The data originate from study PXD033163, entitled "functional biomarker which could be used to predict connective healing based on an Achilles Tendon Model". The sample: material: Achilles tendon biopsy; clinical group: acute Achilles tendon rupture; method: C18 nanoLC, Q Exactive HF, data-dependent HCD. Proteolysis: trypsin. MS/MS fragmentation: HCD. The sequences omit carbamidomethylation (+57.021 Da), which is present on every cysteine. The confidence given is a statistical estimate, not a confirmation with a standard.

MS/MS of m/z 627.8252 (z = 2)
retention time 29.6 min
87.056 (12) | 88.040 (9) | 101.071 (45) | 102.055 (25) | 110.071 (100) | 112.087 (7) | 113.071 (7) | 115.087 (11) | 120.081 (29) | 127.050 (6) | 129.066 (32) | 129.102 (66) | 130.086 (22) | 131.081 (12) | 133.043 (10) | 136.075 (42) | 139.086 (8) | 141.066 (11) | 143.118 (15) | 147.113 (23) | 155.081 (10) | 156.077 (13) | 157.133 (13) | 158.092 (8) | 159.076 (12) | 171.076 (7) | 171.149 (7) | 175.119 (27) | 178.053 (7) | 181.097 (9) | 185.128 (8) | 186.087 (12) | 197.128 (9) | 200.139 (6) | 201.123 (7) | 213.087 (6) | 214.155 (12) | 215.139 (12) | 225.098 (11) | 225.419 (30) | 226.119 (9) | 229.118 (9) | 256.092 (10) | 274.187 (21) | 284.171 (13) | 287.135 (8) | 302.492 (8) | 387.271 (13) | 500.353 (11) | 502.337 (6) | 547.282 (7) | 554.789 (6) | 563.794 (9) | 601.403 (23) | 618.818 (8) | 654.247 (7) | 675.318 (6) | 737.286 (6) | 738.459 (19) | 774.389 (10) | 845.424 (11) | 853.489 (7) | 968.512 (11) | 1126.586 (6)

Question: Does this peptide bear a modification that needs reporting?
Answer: No, nothing to report.

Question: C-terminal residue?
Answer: The residue is valine (V).

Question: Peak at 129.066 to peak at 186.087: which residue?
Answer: The spacing comes out at 57.021. That corresponds to glycine (G), residue mass 57.021.

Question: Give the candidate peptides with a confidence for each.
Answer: GAGTDDHTLIRV - confident, 99%

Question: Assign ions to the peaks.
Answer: y2 (274.19), y3 (387.27), y4 (500.35), y5 (601.40), y6 (738.46), y7 (853.49), y8 (968.51), y10 (1126.59), y10 2+ (563.79), b2 (129.07), b3 (186.09), b4 (287.14), b7 (654.25), y10-H2O 2+ (554.79), b8-H2O (737.29), a2 (101.07), a3 (158.09), p-H2O 2+ (618.82), imm D (88.04), imm H (110.07), imm R-NH3 (112.09)